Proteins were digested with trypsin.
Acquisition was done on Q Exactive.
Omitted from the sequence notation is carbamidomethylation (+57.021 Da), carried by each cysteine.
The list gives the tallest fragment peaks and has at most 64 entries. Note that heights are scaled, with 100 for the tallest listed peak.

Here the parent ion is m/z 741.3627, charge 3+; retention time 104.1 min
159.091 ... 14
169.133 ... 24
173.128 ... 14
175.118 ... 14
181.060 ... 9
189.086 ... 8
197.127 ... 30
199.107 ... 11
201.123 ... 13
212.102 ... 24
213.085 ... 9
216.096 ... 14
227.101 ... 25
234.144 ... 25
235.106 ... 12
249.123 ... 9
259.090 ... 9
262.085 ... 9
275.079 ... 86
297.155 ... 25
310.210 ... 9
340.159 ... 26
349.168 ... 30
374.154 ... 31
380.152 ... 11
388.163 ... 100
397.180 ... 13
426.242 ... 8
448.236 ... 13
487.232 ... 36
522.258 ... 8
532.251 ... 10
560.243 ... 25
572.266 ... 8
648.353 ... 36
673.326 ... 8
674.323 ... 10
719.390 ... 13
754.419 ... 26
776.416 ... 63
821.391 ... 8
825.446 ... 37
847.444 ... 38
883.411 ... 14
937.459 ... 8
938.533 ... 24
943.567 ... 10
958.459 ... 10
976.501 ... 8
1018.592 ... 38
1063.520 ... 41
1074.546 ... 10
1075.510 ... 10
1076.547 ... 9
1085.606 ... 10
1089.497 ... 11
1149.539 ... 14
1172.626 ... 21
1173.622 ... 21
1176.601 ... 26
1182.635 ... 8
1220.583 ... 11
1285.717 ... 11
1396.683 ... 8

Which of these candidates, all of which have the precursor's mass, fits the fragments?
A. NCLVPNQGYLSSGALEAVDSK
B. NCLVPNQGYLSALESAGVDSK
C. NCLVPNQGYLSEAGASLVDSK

Best fit: C
The b and y ions that match come to 11 for A, 11 for B and 15 for C.

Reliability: high
Peak assignments:
234.144  y(2)
349.168  y(3)
448.236  y(4)
648.353  y(6)
719.390  y(7)
776.416  y(8)
847.444  y(9)
976.501  y(10)
1063.520  y(11)
1176.601  y(12)
1396.683  y(14)
275.079  b(2)
388.163  b(3)
487.232  b(4)
883.411  b(8)
169.133  int. VP-CO
173.128  int. LS-CO
197.127  int. VP
201.123  int. LS
212.102  int. PN
216.096  int. GAS
310.210  int. LVP
340.159  int. PNQ
397.180  int. PNQG
560.243  int. PNQGY
673.326  int. PNQGYL